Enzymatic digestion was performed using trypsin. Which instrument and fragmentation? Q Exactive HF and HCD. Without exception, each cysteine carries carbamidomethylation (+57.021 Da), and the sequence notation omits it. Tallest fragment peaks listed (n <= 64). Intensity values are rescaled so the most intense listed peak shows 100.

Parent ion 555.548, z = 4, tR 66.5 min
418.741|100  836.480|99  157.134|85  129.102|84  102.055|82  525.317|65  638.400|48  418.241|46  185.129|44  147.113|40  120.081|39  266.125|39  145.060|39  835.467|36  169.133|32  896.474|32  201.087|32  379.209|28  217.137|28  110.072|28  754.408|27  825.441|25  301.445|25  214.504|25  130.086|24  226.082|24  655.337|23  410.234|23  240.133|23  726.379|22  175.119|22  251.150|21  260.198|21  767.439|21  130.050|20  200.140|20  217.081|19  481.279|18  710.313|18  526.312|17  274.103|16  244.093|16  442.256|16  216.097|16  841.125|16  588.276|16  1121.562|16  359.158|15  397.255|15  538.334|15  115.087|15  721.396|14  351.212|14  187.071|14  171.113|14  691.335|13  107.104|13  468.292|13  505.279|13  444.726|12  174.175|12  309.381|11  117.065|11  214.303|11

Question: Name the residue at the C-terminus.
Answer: K, lysine.

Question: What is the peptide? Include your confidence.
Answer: LASEAKPAAVAAENEEIGAHIK
Conf.: near certain, 99%

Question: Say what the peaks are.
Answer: 147.113 y1, 260.198 y2, 397.255 y3, 468.292 y4, 525.317 y5, 638.400 y6, 767.439 y7, 896.474 y8, 726.379 y14^2, 185.129 b2, 129.102 y1-18, 130.086 y1-17, 1121.562 y10-18, 157.134 a2, 240.133 int PAA, 266.125 int GAH, 359.158 int ASEA, 379.209 int IGAH, 481.279 int PAAVAA, 102.055 Imm-E, 110.072 Imm-H

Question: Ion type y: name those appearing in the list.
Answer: y1, y2, y3, y4, y5, y6, y7, y8 and y14.

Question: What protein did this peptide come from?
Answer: Talin 1 (TLN1, A0A8D0MJU2), residues 1963 to 1984 (other genes whose proteins hold it: 6).

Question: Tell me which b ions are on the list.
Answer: b2.